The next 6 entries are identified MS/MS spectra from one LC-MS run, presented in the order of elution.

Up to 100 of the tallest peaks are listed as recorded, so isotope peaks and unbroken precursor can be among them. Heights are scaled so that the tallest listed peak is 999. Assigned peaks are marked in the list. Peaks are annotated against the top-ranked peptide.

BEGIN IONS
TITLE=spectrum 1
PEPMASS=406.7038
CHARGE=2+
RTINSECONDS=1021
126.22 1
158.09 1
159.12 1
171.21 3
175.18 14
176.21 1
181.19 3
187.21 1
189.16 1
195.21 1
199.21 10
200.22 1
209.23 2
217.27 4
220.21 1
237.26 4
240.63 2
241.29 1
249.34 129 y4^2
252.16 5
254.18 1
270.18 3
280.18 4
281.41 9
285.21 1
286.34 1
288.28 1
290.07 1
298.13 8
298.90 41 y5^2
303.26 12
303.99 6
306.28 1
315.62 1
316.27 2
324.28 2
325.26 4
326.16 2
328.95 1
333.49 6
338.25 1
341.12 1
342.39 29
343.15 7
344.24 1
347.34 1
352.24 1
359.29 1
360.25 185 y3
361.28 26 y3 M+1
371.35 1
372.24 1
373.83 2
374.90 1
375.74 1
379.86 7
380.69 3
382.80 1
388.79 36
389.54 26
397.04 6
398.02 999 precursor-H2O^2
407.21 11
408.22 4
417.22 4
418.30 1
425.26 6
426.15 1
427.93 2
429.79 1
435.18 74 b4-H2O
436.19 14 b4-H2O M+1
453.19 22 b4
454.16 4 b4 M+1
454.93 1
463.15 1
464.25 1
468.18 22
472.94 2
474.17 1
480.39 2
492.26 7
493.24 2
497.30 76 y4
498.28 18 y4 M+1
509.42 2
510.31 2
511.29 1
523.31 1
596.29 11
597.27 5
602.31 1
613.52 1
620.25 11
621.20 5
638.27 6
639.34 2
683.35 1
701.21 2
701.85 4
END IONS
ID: ESVHGQR (confidence 0.99)

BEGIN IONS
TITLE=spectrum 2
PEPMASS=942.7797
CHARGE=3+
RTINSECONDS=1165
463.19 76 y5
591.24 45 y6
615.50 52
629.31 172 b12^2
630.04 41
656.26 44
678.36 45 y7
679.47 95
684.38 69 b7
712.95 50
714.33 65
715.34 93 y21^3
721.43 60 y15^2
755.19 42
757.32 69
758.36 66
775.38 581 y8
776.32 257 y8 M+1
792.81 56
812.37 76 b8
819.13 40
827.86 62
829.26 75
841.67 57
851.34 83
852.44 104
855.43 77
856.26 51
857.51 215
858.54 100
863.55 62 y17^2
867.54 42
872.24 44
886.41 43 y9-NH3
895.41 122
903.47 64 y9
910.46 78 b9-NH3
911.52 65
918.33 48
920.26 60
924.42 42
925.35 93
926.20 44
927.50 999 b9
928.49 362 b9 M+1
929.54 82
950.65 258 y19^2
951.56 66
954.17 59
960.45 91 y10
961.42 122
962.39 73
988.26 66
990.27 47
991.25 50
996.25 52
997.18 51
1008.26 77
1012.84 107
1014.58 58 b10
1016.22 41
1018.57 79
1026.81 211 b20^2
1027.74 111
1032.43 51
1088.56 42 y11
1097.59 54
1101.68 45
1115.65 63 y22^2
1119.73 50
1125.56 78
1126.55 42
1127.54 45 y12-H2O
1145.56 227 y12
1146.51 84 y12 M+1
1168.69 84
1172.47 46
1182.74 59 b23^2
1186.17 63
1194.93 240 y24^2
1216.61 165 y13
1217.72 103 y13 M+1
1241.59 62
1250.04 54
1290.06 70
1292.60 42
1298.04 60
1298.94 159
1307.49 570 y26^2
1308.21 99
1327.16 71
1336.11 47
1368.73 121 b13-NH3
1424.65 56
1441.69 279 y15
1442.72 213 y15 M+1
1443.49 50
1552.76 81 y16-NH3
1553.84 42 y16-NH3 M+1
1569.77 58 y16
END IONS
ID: GRPQGTSQDSSRQPQAGQGQPSQSGSGR (confidence 0.99)

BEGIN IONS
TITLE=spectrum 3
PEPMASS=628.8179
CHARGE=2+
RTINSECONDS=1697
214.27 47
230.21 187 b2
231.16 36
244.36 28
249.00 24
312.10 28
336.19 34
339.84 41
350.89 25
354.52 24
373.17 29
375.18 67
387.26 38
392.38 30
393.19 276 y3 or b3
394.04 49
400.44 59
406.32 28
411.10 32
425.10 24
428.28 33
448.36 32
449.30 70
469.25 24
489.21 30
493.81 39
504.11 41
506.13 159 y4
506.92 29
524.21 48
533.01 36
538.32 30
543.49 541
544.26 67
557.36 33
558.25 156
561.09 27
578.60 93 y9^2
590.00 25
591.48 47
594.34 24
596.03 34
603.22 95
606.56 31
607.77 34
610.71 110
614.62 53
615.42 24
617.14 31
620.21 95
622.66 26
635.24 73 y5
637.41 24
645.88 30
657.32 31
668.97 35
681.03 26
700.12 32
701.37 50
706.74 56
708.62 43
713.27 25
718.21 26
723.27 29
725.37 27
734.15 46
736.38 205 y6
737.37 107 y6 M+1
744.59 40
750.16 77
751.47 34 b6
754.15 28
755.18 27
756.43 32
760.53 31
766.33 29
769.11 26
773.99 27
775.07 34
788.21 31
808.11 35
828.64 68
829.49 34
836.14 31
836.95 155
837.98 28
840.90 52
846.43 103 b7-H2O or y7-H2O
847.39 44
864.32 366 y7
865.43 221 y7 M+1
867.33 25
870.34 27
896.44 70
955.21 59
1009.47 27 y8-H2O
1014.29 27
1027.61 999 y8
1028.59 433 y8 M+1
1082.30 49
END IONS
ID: TKYQTELSMR (confidence 0.99)

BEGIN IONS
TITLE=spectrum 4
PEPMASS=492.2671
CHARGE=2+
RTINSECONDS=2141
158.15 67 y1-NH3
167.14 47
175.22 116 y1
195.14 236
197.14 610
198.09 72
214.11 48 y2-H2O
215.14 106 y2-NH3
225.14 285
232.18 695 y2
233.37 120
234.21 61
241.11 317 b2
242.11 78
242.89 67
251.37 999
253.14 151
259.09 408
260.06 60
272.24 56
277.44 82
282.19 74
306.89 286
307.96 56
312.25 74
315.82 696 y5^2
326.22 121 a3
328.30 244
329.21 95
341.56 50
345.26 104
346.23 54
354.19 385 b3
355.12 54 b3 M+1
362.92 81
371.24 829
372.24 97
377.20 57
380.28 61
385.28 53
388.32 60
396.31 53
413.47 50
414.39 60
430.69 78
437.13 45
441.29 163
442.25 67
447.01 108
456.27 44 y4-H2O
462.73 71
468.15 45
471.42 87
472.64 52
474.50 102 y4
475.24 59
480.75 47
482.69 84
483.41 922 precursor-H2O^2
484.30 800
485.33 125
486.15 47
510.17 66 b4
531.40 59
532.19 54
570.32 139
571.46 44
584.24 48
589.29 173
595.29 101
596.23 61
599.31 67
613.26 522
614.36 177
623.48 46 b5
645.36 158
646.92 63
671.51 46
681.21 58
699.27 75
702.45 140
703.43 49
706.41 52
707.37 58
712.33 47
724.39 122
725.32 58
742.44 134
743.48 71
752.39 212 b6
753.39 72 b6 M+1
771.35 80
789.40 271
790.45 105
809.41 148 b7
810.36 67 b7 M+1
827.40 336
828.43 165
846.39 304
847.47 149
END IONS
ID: [Gln->pyro-Glu]-QELRLEGR (confidence 0.99)

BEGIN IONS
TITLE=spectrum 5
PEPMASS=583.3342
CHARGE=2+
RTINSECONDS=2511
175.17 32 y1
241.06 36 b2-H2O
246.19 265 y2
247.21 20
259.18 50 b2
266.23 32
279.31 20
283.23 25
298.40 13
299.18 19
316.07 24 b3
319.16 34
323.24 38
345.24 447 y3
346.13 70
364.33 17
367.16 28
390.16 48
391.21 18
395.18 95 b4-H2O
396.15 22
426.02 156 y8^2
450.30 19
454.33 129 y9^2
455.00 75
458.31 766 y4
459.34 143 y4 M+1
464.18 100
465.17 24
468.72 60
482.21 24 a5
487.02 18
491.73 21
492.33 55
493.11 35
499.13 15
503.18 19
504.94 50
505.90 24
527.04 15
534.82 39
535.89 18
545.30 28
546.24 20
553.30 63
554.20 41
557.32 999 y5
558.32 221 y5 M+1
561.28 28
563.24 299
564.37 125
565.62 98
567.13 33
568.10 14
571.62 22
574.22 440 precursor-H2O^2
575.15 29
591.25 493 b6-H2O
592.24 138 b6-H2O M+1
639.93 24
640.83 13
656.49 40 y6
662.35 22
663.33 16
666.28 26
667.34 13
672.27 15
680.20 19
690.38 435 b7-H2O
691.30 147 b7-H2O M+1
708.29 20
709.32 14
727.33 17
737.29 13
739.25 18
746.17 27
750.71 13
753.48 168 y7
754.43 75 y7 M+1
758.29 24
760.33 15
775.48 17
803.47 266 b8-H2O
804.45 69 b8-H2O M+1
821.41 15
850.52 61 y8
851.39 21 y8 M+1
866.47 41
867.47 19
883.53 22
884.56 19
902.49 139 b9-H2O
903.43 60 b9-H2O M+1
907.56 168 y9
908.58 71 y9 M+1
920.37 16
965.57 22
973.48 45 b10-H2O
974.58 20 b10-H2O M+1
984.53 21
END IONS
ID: EEGPPVVIVAR (confidence 0.99)

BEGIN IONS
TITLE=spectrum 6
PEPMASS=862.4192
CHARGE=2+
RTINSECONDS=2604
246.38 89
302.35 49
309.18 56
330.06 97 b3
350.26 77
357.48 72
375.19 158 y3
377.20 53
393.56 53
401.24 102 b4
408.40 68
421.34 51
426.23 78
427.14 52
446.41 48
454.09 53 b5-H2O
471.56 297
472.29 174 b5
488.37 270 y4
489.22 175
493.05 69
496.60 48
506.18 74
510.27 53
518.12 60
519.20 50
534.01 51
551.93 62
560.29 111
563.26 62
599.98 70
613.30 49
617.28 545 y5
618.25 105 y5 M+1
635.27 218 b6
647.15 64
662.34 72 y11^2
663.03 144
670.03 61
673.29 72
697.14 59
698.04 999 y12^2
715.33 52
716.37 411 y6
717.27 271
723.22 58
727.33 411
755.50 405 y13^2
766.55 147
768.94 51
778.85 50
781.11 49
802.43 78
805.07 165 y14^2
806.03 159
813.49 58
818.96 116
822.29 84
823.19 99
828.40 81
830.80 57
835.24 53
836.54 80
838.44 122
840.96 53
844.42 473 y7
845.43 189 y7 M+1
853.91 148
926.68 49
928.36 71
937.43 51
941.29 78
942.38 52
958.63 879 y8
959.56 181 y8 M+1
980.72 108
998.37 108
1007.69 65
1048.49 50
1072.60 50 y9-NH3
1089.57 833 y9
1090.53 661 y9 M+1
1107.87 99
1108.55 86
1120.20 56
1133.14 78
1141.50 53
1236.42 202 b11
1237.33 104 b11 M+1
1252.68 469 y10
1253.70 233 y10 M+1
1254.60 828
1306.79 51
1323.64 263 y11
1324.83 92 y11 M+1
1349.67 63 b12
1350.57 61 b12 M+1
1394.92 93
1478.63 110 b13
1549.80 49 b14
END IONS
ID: DVDAAYMNKVELEAR (confidence 0.99)

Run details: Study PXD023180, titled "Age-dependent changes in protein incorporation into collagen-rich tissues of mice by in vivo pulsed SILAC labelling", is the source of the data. Species sampled: Mus musculus. The sample: treatment: pulsed SILAC heavy lysine diet. Enzyme: trypsin. Fragment ions were generated by CID. Fragment m/z values are accurate only to about 0.5.